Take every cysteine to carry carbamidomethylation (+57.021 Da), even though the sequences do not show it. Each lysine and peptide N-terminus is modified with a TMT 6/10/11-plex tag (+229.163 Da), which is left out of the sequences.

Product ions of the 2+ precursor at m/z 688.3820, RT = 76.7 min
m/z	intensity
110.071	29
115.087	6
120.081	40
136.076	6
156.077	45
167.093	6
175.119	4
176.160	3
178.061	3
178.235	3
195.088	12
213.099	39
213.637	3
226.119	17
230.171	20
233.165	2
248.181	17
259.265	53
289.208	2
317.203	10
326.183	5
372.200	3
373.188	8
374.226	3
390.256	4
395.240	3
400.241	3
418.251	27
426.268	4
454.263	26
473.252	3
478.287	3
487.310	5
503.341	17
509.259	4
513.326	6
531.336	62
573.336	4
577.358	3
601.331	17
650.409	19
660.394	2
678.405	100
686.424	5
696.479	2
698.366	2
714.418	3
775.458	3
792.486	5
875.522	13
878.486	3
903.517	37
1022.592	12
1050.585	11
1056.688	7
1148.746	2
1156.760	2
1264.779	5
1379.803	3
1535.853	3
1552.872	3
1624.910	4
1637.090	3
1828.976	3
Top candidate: STIFPQFIGH
Estimated probability: 99%
Also possible: none found
Modified residues: only the fixed ones | Chemical formula: C63[13C]4H99N14[15N]O16 | Calculated mass: 1374.7499 Da | Share of listed intensity explained: 70% | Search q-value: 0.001 | Source protein: Small ribosomal subunit protein uS19 (rpsS, P21476) | Specificity: one end was not made by the enzyme | Stretches of unproven order: none
Peak assignments: 110.07 = H immonium, 120.08 = F immonium, 156.08 = y1, 195.09 = y2-18, 213.10 = y2, 226.12 = PQ internal, 230.17 = intact tag, 289.21 = a1, 317.20 = b1, 326.18 = y3, 373.19 = FPQ internal, 390.26 = a2, 400.24 = b2-18, 418.25 = b2, 473.25 = y4, 503.34 = a3, 513.33 = b3-18, 531.34 = b3, 650.41 = a4, 660.39 = b4-18, 678.41 = b4, 698.37 = y6, 775.46 = b5, 875.52 = a6, 903.52 = b6, 1022.59 = a7, 1050.59 = b7

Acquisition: Sample organism: Bacillus subtilis PY79. Digestion of the proteins employed trypsin. The instrument was Orbitrap Fusion.